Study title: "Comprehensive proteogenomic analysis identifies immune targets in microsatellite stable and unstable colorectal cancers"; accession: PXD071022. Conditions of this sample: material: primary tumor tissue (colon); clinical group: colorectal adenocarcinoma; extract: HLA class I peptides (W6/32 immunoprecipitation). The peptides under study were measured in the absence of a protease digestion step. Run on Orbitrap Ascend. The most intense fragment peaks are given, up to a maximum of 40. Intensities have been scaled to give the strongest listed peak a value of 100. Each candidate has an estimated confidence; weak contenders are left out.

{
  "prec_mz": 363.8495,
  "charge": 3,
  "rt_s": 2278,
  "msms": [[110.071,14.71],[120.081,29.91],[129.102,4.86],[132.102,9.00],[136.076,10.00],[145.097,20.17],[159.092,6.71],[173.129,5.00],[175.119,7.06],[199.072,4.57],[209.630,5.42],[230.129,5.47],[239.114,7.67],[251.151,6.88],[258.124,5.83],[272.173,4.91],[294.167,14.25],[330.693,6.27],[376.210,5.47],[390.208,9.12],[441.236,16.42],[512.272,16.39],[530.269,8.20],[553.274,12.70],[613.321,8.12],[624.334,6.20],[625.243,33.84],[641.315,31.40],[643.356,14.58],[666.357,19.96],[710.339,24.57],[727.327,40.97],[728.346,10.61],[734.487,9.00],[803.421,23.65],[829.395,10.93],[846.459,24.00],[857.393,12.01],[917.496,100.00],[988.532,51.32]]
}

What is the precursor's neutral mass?
Result 1088.527 Da; calc: (m/z − 1.00728) × 3.

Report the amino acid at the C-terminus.
L/I, leucine or isoleucine.

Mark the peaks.
y1 +L	132.102
b2 +RH	294.167
b3 +F	441.236
b4 +A	512.272
b5 +E	641.315
b6 +S	728.346
b7 +E	857.393
b6-H2O	710.339
a5	613.321
a7	829.395
immonium H	110.071
immonium F	120.081

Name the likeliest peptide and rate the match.
#1 RHFAESETL, 99%